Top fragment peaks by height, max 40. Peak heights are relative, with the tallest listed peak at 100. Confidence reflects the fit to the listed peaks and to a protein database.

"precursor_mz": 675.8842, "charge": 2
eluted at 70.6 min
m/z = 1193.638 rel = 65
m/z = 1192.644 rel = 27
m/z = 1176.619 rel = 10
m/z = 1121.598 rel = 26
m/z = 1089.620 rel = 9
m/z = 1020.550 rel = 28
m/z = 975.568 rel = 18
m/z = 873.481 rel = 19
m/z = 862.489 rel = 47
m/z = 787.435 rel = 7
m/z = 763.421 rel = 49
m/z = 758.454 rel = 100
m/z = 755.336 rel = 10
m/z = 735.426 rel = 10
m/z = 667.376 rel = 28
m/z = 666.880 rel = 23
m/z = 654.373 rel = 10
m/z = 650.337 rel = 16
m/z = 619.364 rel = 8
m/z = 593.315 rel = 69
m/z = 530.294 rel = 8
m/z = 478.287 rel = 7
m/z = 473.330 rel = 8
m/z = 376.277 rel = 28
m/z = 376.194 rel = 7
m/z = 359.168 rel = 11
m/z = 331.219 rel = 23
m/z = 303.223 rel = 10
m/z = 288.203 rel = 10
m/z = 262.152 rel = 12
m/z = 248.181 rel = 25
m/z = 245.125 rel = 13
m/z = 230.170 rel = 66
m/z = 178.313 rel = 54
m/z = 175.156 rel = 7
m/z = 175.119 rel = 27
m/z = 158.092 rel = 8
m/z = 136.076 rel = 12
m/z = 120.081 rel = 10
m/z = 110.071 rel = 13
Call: [TMT6plex]-TFDGLVLNSR
Estimated confidence: 99%
PTMs: a TMT 6/10/11-plex tag on the N-terminus
Elemental formula: C57[13C]4H100N15[15N]O18
Calculated monoisotopic mass: 1349.7506 Da
Bond coverage: 9 of 9
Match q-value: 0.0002
Source protein: Protein disulfide isomerase-like 1-5 (PDIL1-5, A3KPF5)
Observed mass: 1349.754 Da
Explained peaks: 175.119 is y1, 262.152 is y2, 376.194 is y3, 758.454 is y7, 873.481 is y8, 1020.550 is y9, 331.219 is b1, 478.287 is b2, 593.315 is b3, 650.337 is b4, 763.421 is b5, 862.489 is b6, 975.568 is b7, 1089.620 is b8, 158.092 is y1-NH3, 245.125 is y2-NH3, 359.168 is y3-NH3, 303.223 is a1, 735.426 is a5, 666.880 is parent-H2O^2, 667.376 is parent-NH3^2, 120.081 is F immonium, 230.170 is intact tag

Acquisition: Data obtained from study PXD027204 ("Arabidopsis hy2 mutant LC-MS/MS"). Sample species: Arabidopsis thaliana. The sample: strain: Col-4; material: seedlings; genotype: wild type; medium: half-strength Murashige and Skoog, 1% sucrose, agar; fraction: 5. Proteins were proteolysed with trypsin. Peptides were fragmented with HCD and the spectra were recorded on Orbitrap Fusion Lumos.